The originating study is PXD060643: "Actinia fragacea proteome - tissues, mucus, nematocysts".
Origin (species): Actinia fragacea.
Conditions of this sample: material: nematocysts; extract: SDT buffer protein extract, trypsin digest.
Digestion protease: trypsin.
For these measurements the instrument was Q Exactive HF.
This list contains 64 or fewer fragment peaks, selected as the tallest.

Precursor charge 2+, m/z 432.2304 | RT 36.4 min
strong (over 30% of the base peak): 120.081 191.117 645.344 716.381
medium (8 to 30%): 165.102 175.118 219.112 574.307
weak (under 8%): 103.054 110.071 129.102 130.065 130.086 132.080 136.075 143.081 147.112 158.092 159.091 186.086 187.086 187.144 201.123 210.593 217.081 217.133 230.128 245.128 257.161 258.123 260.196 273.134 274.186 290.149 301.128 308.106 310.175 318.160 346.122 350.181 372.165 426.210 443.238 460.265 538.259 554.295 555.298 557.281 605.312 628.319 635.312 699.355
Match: FAANWVR
Confidence in the match: 99%
Modifications: none; Precursor mass error: +1.5 ppm; Intensity explained: 76%; Bond coverage: 6 of 6; Source protein: Pyruvate dehydrogenase E1 component subunit alpha (LOC116294308, A0A6P8HRK4); Measured neutral mass: 862.446 Da
Peak labels: immonium F = 120.081 | internal AA = 143.081 | y(1)-NH3 = 158.092 | immonium W = 159.091 | y(1) = 175.118 | internal AN = 186.086 | a(2) = 191.117 | b(2) = 219.112 | y(2)-NH3 = 257.161 | internal NW-CO = 273.134 | y(2) = 274.186 | b(3) = 290.149 | internal NW = 301.128 | y(6)-NH3++ = 350.181 | internal ANW = 372.165 | y(3)-NH3 = 443.238 | y(3) = 460.265 | y(4)-NH3 = 557.281 | y(4) = 574.307 | y(5)-NH3 = 628.319 | y(5) = 645.344 | y(6)-NH3 = 699.355 | y(6) = 716.381